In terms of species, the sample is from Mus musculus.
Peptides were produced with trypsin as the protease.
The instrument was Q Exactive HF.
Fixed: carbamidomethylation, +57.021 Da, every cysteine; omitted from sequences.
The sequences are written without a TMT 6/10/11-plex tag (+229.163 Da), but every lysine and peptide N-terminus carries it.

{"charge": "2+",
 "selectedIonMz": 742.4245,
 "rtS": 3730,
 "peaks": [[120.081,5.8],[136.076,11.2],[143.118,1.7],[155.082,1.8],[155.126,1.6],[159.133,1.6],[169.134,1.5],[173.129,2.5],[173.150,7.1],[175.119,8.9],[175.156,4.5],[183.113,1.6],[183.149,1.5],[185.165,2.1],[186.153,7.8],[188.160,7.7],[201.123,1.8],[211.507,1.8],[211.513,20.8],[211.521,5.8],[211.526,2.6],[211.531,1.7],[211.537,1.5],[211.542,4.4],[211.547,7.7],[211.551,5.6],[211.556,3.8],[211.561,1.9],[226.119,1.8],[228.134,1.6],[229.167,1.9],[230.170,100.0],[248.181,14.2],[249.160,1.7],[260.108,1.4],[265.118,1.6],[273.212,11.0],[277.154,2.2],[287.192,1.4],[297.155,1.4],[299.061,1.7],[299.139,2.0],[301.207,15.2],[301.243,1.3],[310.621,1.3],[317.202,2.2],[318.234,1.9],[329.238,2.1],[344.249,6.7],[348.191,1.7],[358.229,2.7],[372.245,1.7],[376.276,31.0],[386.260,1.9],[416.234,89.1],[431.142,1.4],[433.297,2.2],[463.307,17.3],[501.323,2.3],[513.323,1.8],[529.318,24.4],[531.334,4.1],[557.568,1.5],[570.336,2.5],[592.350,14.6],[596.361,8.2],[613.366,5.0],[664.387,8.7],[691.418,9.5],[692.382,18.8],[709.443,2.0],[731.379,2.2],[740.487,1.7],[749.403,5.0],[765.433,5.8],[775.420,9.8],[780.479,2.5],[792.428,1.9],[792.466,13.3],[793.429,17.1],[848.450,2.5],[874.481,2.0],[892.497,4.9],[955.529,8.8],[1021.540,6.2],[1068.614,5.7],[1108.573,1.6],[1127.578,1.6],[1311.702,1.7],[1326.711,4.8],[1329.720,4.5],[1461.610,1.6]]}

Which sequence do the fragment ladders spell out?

The precursor m/z of 742.4245 at charge 2+ translates to a neutral mass of 1482.834 Da.

Start at 19.018 (water plus a proton) and follow the y series from the C-terminus:
y1 376.276: +357.258 = K(+229.16)
y2 463.307: +87.031 = S
y3 592.350: +129.043 = E
y4 691.418: +99.068 = V
y5 792.466: +101.048 = T
y6 955.529: +163.063 = Y
y7 1068.614: +113.085 = L/I
The last y ion falls 415.23 short of MH+, which corresponds to maybe W, or A + D, or E + G, after taking off the terminal +229.16; order not shown

Stepping through the b ions from the N-terminus, beginning from a proton (1.007):
b1 301.207: +300.200 = A with the terminal +229.16
b2 416.234: +115.027 = D
b3 529.318: +113.084 = L/I
b4 692.382: +163.064 = Y
b5 793.429: +101.047 = T
b6 892.497: +99.068 = V
b7 1021.540: +129.043 = E
b8 1108.573: +87.033 = S
What remains between the final b ion and the whole peptide (MH+, less water)? 357.26 = K(+229.16)

The peptide assignment is ADLYTVESK, for which the calculated mass is 1482.834 Da. The masses do not tell L from I, so that choice is not read from the ladders.

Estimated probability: 0.99
Fragment assignments: 376.28 is y1; 463.31 is y2; 592.35 is y3; 691.42 is y4; 792.47 is y5; 955.53 is y6; 1068.61 is y7; 301.21 is b1; 416.23 is b2; 529.32 is b3; 692.38 is b4; 793.43 is b5; 892.50 is b6; 1021.54 is b7; 1108.57 is b8; 775.42 is b5-18; 874.48 is b6-18; 273.21 is a1; 501.32 is a3; 664.39 is a4; 765.43 is a5; 173.13 is internal TV-28; 183.11 is internal TV-18; 201.12 is internal TV; 249.16 is internal LY-28; 265.12 is internal YT; 277.15 is internal LY; 136.08 is immonium Y; 230.17 is cleaved tag